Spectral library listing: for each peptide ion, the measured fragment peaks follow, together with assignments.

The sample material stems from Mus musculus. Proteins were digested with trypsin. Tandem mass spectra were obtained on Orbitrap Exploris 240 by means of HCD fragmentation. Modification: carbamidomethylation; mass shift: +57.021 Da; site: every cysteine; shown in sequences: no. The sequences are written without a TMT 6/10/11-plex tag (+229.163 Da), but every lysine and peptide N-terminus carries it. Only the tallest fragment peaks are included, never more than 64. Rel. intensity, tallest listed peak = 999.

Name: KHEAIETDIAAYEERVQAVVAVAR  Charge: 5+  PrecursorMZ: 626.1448
115.085 25
136.074 136 imm Y
158.090 18 y1-NH3
171.110 19 int(AV)
175.116 112 y1
207.109 32
229.126 30 y2-NH3
230.166 16 whole tag
246.152 19 y2
288.199 31
308.856 22 b4+++
345.219 25 y3
362.742 20 b2++
389.564 22 b6+++
401.281 15
413.265 15
416.255 75 y4
417.239 14
427.262 106 b3++
448.783 30
455.584 24
461.587 54 b8+++
462.780 193 b4++
505.324 52
515.322 94 y5
519.321 145 b5++
534.827 41 y10++
569.845 24
583.841 155 b6++
587.418 15 b1
599.347 132 y11++
614.389 36 y6
634.365 52 b7++
654.862 19 y12-H2O++
655.889 15
663.867 131 y12++
669.865 20
682.871 64 b8-H2O++
685.424 53 y7
691.375 68
691.875 999 b8++
700.407 18
734.420 25
743.448 21
745.397 247 y13++
748.417 102 b9++
769.427 19
780.915 314 y14++
783.935 65 b10++
813.480 44 y8
814.759 24 b17+++
816.433 217 y15++
819.453 14 b11++
872.974 25 y16++
876.406 31
882.509 16
912.547 47 y9
947.436 20
975.471 14
1046.509 15
1180.664 15 y11-NH3
1224.624 19
1225.621 30
1228.631 15
Est. probability: 0.99